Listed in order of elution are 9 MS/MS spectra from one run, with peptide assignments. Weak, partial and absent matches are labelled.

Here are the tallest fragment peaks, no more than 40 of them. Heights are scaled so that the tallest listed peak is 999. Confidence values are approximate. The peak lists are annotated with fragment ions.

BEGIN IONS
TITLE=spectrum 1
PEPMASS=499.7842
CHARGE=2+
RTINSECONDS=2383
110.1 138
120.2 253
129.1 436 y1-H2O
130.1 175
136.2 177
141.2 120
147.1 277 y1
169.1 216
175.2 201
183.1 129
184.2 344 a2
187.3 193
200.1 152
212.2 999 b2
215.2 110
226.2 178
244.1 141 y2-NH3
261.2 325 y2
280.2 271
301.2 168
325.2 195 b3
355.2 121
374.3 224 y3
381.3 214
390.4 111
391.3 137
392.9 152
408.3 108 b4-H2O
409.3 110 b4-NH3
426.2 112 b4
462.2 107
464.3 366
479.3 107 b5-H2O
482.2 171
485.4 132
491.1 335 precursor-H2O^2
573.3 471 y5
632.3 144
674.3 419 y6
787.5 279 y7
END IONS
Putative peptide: (+26)-ANLTAQINK (confidence 0.90)
Bonds covered: 6 of 8 | Residues whose order the peaks leave open: A1-N2, A5-Q6

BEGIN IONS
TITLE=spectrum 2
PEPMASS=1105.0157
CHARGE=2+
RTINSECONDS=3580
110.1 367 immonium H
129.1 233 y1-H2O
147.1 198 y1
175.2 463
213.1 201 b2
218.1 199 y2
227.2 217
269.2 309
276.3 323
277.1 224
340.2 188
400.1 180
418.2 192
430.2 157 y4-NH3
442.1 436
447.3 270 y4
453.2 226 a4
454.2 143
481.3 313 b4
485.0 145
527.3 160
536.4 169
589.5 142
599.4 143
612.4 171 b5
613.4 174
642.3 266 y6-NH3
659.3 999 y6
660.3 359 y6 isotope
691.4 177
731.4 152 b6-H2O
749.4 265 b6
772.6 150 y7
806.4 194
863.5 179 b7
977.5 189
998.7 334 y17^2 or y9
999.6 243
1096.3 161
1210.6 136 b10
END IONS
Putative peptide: LVMHMHNAFEPELPDNDAK via the M+1 peak (confidence 0.99)
Bonds covered: 11 of 18 | Residues whose order the peaks leave open: L1-V2, M3-H4, A8-E10, P11-E12, P14-D15, N16-D17

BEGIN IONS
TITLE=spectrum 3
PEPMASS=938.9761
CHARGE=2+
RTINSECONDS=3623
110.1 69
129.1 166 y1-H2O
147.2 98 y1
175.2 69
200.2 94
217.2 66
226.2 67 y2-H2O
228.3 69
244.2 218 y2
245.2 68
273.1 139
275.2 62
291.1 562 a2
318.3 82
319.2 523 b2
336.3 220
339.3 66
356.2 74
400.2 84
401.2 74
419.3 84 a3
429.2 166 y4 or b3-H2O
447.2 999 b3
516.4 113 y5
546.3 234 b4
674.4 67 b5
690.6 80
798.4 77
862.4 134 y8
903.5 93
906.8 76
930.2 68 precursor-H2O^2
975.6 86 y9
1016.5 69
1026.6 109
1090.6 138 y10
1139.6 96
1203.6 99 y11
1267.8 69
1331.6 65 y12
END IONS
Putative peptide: (+26)-EYQVQLDIAM(ox)QSGKPK (confidence 0.90)
Bonds covered: 10 of 15 | Residues whose order the peaks leave open: E1-Y2, A9-Q11, S12-K14

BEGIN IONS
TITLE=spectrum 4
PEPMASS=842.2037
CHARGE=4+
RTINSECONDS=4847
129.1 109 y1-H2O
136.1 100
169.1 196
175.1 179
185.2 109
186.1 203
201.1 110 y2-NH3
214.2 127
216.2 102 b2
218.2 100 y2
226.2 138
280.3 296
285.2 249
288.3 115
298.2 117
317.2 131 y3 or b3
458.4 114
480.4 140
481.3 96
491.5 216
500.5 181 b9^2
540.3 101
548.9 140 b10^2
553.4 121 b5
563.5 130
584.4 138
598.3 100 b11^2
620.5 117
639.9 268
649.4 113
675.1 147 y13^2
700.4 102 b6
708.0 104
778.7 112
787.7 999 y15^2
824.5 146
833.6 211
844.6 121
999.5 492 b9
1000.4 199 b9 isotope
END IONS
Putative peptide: SQTVHFQGNPVTVANVIPQAGSK(cam)AQAFTLVAK (confidence 0.30)

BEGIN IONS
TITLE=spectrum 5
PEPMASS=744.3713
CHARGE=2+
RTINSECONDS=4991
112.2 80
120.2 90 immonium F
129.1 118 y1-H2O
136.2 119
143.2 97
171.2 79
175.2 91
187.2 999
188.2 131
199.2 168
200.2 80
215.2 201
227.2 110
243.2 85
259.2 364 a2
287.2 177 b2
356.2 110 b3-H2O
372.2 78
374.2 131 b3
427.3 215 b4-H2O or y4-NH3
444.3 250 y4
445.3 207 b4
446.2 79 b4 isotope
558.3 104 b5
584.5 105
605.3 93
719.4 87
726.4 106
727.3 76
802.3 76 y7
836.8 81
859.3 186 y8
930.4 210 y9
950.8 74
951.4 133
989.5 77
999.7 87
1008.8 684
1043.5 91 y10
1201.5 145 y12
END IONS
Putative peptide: (+26)-FLSALAGENDPEAK (confidence 0.85)
Bonds covered: 7 of 13 | Residues whose order the peaks leave open: F1-L2, E8-D10, P11-K14

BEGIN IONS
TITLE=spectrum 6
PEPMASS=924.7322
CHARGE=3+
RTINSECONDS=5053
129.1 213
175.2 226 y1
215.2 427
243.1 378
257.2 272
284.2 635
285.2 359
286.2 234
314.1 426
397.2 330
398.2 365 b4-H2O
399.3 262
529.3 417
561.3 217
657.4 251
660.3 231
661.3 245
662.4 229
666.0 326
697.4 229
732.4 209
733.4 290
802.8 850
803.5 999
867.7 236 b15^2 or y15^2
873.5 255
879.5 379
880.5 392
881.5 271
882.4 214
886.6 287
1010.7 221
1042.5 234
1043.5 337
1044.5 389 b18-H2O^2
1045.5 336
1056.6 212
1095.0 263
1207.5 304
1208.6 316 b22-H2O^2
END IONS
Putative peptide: WGGDGWNYTDNYM(ox)TGRTNGVATYR via the M+1 peak (confidence 0.50)

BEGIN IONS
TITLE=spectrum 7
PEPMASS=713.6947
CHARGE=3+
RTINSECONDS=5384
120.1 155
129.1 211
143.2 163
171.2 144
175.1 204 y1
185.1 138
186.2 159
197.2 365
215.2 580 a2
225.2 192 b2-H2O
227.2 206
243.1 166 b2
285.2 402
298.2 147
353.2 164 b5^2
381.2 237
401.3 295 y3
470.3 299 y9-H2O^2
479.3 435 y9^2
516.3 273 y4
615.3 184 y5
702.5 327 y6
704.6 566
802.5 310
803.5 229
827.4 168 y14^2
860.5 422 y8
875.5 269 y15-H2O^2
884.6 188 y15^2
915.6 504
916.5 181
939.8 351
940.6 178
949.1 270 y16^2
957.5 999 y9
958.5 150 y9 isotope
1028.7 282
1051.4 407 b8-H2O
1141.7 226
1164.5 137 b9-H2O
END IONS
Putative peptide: ELEDW(diox)LHNLPGTSVDILR (confidence 0.85)
Bonds covered: 11 of 17 | Residues whose order the peaks leave open: E1-L2, L6-L9, G11-T12

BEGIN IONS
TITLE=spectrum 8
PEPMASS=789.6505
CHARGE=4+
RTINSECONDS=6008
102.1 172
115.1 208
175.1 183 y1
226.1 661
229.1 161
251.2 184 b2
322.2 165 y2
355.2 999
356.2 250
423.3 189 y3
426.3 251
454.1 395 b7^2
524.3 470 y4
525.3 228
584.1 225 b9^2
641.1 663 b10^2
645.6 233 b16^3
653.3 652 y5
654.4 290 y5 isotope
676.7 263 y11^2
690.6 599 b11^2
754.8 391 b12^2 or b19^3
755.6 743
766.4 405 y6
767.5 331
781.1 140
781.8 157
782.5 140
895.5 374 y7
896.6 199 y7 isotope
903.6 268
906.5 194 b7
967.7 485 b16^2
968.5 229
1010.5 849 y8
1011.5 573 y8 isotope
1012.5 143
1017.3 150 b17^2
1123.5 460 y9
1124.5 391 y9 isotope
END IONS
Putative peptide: LHK(cam)AHYVLM(ox)NVEAPQEVIDELETTFR (confidence 0.50) or LHKAH(cam)YVLM(ox)NVEAPQEVIDELETTFR (confidence 0.20)
The doubt is over which residue is modified.

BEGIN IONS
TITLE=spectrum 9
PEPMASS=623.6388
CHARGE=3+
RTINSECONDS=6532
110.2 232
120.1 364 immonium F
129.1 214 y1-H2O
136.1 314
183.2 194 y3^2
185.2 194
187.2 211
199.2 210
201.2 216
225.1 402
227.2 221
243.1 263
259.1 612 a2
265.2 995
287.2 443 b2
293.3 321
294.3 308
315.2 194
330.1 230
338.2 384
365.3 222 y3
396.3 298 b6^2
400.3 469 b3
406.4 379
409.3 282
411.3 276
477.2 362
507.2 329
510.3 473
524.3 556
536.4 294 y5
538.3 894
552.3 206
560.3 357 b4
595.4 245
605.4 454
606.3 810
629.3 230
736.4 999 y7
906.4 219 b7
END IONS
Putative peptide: (+26)-LFLC(cam)C(cam)ADNLISGNAFK (confidence 0.90)
Bonds covered: 8 of 15 | Residues whose order the peaks leave open: L1-F2, C5-A6, N8-L9, I10-S11, G12-N13, A14-K16

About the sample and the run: Protein cleavage by trypsin. Which instrument? Orbitrap Fusion Lumos. MS2 resolution: low (0.5 m/z tolerance).